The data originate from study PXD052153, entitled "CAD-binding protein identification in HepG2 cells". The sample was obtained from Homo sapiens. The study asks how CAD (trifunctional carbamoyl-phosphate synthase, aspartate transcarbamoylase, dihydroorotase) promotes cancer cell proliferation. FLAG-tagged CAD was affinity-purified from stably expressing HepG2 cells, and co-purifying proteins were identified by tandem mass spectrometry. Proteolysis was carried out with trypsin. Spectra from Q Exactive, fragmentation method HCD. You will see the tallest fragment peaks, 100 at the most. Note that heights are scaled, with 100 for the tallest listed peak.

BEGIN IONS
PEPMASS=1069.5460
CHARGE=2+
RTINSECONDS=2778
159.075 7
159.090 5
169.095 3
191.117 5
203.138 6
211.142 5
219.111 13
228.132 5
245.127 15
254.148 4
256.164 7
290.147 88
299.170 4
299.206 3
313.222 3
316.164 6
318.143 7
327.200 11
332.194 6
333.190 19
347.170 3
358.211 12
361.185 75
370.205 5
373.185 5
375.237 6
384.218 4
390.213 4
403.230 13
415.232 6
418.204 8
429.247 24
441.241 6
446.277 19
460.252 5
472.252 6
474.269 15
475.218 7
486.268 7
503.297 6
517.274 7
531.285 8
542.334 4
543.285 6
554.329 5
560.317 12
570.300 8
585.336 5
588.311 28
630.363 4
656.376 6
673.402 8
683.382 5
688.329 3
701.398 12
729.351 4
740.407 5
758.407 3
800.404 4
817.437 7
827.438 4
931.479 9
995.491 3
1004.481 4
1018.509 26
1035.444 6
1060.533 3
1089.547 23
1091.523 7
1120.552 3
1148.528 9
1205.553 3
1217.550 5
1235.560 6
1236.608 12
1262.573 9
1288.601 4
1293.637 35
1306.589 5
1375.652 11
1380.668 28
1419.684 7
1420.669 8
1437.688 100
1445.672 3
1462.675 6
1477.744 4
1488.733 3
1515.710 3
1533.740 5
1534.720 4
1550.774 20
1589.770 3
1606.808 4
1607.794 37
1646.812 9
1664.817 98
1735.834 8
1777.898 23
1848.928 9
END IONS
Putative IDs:
* AAFALGGLGSGFASNREELSAL | 99%
Formula: C94H148N26O31; Precursor error: -1.4 ppm; Matched intensity: 73%; Bond coverage: 17 of 21; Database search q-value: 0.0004; Protein: Multifunctional protein CAD (CAD, P27708); Organism: Homo sapiens; Measured neutral mass: 2137.077 Da; Cleavage: one end was not made by the enzyme
Ion assignments:
| m/z | ion |
|---|---|
| 159.08 | internal-AS |
| 191.12 | internal-AF-CO |
| 203.14 | y2 |
| 219.11 | internal-AF |
| 228.13 | internal-LGG |
| 290.15 | b3 |
| 299.17 | internal-ALGG |
| 332.19 | internal-FAL |
| 333.19 | a4 |
| 361.19 | b4 |
| 403.23 | internal-AFAL |
| 446.28 | a5 |
| 474.27 | b5 |
| 503.30 | a6 |
| 531.29 | b6 |
| 560.32 | a7 |
| 570.30 | b7-H2O |
| 588.31 | b7 |
| 673.40 | a8 |
| 683.38 | b8-H2O |
| 701.40 | b8 |
| 740.41 | b9-H2O |
| 800.40 | y7-NH3 |
| 817.44 | y7 |
| 827.44 | b10-H2O |
| 931.48 | y8 |
| 1018.51 | y9 |
| 1060.53 | parent-H2O++ |
| 1089.55 | y10 |
| 1236.61 | y11 |
| 1293.64 | y12 |
| 1380.67 | y13 |
| 1419.68 | y14-H2O |
| 1420.67 | y14-NH3 |
| 1437.69 | y14 |
| 1477.74 | b16 |
| 1533.74 | y15-NH3 |
| 1550.77 | y15 |
| 1589.77 | b17-NH3 |
| 1607.79 | y16 |
| 1646.81 | y17-H2O |
| 1664.82 | y17 |
| 1735.83 | b18 |
| 1777.90 | y18 |
| 1848.93 | b19 |